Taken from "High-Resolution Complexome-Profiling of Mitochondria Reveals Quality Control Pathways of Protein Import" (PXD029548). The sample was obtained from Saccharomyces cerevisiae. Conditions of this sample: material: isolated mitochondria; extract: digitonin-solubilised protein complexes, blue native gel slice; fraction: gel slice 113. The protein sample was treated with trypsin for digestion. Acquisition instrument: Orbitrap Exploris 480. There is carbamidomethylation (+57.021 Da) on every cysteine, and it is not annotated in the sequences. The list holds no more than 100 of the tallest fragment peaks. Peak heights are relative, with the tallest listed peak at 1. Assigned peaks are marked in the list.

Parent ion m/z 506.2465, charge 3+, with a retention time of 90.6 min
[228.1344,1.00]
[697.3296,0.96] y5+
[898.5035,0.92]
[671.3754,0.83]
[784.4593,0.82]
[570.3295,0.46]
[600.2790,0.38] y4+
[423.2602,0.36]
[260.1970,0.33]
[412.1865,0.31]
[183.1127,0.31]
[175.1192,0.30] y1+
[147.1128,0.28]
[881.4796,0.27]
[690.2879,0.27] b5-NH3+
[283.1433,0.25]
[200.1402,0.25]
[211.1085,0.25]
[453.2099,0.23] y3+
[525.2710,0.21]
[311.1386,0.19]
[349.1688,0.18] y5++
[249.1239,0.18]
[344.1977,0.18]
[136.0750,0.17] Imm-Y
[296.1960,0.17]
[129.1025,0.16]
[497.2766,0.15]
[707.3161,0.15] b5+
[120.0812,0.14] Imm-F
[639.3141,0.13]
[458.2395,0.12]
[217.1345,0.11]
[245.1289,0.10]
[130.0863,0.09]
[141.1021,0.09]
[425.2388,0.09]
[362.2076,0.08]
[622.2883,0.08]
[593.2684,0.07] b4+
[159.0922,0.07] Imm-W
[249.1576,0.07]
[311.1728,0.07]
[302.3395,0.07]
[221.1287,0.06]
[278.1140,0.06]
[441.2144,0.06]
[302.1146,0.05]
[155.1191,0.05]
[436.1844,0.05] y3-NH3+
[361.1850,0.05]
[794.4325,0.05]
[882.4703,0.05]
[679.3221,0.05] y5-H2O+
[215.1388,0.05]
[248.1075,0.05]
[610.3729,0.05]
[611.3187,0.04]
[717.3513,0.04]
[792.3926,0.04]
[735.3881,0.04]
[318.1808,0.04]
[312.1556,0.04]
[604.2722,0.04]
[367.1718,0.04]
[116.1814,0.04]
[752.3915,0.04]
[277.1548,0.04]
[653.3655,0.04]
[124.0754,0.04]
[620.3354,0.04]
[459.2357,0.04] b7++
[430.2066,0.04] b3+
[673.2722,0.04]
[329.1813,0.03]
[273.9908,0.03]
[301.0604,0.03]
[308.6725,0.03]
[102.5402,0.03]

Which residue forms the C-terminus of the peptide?
Arginine, R.

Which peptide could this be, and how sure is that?
KDWYNLPFYDR [99%]
Apparently also in the isolation window: INITFYIK (2+), giving y1+ 147.1128, b2+ 228.1344, y2+ 260.1970, y3+ 423.2602, y4+ 570.3295, y5+ 671.3754, y6+ 784.4593, y7+ 898.5035